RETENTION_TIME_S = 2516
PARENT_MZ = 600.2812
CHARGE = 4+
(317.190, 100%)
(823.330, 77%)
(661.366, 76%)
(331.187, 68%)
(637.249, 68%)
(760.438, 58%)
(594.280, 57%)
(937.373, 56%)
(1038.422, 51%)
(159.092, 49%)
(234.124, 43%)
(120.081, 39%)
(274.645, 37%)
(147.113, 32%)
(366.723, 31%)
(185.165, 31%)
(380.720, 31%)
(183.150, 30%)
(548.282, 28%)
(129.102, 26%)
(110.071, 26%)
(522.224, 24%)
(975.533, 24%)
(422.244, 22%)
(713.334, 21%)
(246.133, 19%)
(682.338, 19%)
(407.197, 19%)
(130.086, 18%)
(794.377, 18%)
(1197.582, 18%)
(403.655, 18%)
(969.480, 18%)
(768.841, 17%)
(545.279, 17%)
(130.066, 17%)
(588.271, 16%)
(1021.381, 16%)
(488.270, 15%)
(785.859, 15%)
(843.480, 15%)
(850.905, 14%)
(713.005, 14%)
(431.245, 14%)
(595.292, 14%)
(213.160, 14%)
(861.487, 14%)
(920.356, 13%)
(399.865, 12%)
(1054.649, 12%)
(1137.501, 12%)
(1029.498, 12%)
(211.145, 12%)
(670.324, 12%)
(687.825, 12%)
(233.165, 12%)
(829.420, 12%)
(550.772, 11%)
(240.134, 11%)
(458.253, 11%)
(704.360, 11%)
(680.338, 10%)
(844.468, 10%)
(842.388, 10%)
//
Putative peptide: NFETTHC[+57.0215]TPLPAAEFHSPWR (fairly high)
Chemical formula: C108H152N30O31S | Precursor error: -0.1 ppm | Share of listed intensity explained: 19% | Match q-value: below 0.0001 | Measured neutral mass: 2397.096 Da
Peak identities: 110.07 imm(H), 120.08 imm(F), 159.09 imm(W), 234.12 a2, 399.87 y10 3+, 458.25 y3, 545.28 y4, 550.77 y9 2+, 682.34 y5, 704.36 y12 2+, 713.01 y18 3+, 713.33 y18 3+ 13C, 829.42 y6, 1029.50 y8, 1197.58 y10

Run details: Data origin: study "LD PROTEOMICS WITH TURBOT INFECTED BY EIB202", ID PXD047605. Origin (species): Scophthalmus maximus. Experimental condition: material: liver lipid droplets; time: 48 hours post-injection; treatment: PBS injection (control). Proteins were digested with trypsin. The spectra come from Q Exactive HF, and fragmentation was by HCD.